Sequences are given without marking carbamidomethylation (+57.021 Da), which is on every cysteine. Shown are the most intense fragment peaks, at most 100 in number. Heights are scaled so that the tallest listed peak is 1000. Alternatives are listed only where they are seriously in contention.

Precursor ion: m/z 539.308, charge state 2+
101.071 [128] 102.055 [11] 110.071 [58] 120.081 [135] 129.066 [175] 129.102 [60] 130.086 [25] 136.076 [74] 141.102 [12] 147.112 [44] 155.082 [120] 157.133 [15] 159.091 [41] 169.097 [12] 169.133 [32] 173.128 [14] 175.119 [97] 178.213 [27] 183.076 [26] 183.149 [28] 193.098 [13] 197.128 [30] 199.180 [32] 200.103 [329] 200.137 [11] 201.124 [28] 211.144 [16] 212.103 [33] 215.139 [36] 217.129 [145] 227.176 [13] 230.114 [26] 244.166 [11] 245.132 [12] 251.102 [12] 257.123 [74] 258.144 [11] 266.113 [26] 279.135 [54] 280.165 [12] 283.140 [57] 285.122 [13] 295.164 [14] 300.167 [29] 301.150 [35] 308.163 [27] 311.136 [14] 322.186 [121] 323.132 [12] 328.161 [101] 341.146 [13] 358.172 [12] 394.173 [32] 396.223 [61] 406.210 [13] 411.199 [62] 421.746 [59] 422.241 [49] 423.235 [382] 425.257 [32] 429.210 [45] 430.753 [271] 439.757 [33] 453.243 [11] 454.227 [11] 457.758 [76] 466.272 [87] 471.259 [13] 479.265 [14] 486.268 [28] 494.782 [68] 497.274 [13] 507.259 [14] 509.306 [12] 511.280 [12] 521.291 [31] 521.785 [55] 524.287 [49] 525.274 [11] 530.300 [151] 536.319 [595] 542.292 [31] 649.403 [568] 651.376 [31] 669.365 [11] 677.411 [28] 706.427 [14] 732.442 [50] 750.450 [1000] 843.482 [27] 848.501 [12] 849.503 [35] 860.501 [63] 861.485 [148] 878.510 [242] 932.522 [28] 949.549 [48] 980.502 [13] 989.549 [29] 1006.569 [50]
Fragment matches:
* 175.119 = y1 +R
* 322.186 = y2 +F
* 423.235 = y3 +T
* 536.319 = y4 +L
* 649.403 = y5 +L
* 750.450 = y6 +T
* 878.510 = y7 +Q
* 439.757 = y7++
* 949.549 = y8 +A
* 1006.569 = y9 +G
* 129.066 = b2 +AG
* 200.103 = b3 +A
* 328.161 = b4 +Q
* 429.210 = b5 +T
* 542.292 = b6 +L
* 406.210 = y3-NH3
* 732.442 = y6-H2O
* 860.501 = y7-H2O
* 861.485 = y7-NH3
* 430.753 = y7-H2O++
* 932.522 = y8-NH3
* 466.272 = y8-H2O++
* 989.549 = y9-NH3
* 494.782 = y9-H2O++
* 311.136 = b4-NH3
* 411.199 = b5-H2O
* 524.287 = b6-H2O
* 101.071 = a2
* 300.167 = a4
* 530.300 = precursor-H2O++
* 197.128 = internal TL-H2O
* 199.180 = internal LL-CO
* 212.103 = internal QT-H2O
* 215.139 = internal TL
* 227.176 = internal LL
* 230.114 = internal QT
* 257.123 = internal GAQ
* 283.140 = internal AQT-H2O
* 301.150 = internal AQT
* 358.172 = internal GAQT
* 120.081 = immonium F
Leading candidate: AGAQTLLTFR (high)
Mods: none
Formula: C48H80N14O14
Intensity explained: 76%
Bonds covered: 9 of 9
Observed mass: 1076.601 Da
Residues whose order the peaks leave open: none

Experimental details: Experimental condition: run type: standard; material: synthetic tryptic peptide pool. Acquired on Orbitrap Fusion ETD with HCD. Origin: chemical peptide synthesis.